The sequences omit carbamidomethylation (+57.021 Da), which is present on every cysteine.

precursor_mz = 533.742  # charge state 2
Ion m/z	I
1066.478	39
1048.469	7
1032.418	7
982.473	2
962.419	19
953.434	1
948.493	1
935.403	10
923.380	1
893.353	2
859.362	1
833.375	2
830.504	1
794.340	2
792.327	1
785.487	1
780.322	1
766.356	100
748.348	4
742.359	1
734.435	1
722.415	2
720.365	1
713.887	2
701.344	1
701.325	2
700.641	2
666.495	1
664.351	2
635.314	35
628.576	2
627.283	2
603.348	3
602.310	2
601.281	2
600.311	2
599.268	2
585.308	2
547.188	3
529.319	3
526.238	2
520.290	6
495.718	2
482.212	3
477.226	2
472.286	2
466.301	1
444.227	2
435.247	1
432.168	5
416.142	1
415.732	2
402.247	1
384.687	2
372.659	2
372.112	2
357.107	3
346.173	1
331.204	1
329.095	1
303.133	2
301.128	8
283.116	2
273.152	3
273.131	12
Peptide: NWMDMK(+86.04)R
Certainty: likely
Neutral mass: 1065.469 Da
Matched peaks: a2 273.131, b2-H2O 283.116, b2 301.128, b3 432.168, y3 520.290, b4 547.188, y4 635.314, y5-H2O 748.348, y5 766.356, y6-NH3 935.403, precursor 1066.478

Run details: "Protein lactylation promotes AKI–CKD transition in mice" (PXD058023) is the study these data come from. The material is from Mus musculus. Experimental condition: material: kidney. The peptides come from proteins digested with trypsin. Spectra from timsTOF Pro. Peaks come from MaxQuant's processed lists, in which most multiply charged fragments are given as 1+.